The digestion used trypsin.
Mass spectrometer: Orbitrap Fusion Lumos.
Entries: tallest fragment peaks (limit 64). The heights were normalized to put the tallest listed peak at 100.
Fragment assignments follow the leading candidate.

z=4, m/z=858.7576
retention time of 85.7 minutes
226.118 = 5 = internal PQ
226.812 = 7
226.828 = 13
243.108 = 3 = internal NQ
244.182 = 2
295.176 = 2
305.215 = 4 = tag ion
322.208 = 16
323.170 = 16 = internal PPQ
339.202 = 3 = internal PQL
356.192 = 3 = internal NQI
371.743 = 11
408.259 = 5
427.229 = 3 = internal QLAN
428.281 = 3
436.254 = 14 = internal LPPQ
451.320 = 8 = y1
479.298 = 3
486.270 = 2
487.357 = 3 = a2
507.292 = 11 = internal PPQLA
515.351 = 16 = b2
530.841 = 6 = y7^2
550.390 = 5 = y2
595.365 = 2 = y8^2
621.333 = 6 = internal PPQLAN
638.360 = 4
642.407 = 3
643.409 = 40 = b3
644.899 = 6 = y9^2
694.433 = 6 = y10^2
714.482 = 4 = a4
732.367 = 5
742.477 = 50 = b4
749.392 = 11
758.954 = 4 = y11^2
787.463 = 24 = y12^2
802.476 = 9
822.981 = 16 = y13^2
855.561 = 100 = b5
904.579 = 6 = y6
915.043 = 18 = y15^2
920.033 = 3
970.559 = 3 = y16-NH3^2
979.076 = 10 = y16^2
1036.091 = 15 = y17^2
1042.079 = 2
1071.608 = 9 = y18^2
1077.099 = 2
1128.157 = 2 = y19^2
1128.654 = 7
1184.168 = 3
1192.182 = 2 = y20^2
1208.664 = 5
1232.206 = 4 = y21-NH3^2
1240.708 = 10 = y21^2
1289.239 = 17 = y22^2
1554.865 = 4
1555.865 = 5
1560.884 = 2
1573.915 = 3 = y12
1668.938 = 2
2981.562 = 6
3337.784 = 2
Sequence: (tmtpro)-PIQVLPPQLANQIAAGEVVERPASVVK(tmtpro) (confident)
Formula: C143[13C]14H265N37[15N]4O43
Monoisotopic mass: 3431.0161 Da
Mass error: -4.3 ppm
Share of listed intensity explained: 77%
Cleavages seen: 21 of 26
Neutral mass: 3431.001 Da